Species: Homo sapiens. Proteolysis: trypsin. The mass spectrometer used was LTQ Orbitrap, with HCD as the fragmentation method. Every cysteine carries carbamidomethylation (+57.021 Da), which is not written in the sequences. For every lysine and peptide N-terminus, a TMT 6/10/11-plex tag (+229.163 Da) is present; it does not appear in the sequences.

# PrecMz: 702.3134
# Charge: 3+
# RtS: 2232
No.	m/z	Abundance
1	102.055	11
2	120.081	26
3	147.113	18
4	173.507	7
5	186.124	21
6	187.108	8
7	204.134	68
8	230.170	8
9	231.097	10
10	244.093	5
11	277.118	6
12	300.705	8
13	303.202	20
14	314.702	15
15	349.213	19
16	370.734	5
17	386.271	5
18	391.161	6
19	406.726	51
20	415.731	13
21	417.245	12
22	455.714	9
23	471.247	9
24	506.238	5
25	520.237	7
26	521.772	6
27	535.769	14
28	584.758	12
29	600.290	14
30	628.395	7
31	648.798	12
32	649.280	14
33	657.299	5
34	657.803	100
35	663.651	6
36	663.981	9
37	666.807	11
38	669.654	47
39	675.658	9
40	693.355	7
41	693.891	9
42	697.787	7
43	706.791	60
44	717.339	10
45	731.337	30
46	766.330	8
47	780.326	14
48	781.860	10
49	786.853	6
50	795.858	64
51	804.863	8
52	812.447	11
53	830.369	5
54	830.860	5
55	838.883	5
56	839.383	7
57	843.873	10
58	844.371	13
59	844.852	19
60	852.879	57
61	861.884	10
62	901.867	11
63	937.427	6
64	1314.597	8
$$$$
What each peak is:
y7(2+)	455.714
y8(2+)	520.237
y10(2+)	648.798
imm(E)	102.055
imm(F)	120.081
intact tag	230.170
ID: DDSDFEQEDYDVRSR - 40%; or something unlisted - 60%
Measured neutral mass: 2103.918 Da